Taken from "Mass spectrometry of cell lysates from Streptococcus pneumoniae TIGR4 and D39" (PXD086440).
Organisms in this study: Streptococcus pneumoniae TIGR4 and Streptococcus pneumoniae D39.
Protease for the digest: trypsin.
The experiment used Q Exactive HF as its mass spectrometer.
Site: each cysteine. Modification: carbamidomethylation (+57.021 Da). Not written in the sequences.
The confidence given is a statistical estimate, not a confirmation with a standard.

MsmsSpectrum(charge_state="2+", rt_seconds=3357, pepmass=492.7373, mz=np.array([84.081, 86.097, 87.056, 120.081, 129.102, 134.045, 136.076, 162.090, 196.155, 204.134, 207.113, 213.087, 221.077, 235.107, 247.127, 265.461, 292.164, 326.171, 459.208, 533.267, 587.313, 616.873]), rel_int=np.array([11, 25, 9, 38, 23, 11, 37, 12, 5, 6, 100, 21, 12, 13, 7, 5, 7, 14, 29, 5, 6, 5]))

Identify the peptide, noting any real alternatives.
1. SFYKPDLD | 0.99

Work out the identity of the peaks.
84.081	Imm-K-NH3
86.097	Imm-L/I
120.081	Imm-F
134.045	y1
136.076	Imm-Y
207.113	a2
213.087	internal PD
235.107	b2
247.127	y2
292.164	internal YK
326.171	internal PDL
459.208	y4
587.313	y5

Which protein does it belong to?
Cmp-binding-factor 1 (cbf1, A0A0H2ZNW3, Streptococcus pneumoniae), residues 310 to 317.

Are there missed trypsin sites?
No site was missed.